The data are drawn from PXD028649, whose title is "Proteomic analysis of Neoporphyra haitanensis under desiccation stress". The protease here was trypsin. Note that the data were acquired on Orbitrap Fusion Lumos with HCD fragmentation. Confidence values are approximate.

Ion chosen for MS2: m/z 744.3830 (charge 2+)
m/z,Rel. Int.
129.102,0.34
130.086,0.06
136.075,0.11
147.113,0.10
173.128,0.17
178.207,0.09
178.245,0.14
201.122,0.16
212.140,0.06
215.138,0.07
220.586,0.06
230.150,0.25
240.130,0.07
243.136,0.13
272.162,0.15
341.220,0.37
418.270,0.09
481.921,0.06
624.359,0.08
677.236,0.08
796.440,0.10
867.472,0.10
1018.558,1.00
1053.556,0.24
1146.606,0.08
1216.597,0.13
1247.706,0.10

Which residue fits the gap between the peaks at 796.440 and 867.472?
The gap comes to 71.032. The residue that fits is alanine (A), residue mass 71.037.

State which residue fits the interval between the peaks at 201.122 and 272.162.
Spacing 71.040 -> alanine (A), residue mass 71.037.

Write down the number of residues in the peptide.
A total of 15 residues.

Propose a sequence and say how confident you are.
SLAYGEAGMGPIPPK (very strong)

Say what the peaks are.
129.102 is y1-H2O, 130.086 is y1-NH3, 136.075 is immonium Y, 147.113 is y1, 173.128 is a2, 201.122 is b2, 272.162 is b3, 341.220 is y3, 796.440 is y8, 867.472 is y9, 1053.556 is y11, 1216.597 is y12

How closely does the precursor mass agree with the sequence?
The calculated m/z comes out at 744.3818, for an error of +1.6 ppm.

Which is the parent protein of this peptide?
Uncharacterized protein (I4F81_009048, A0ACC3C9Q3, Pyropia yezoensis), residues 170 to 184.

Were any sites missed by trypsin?
It has none.

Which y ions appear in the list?
y1, y3, y8, y9, y11 and y12.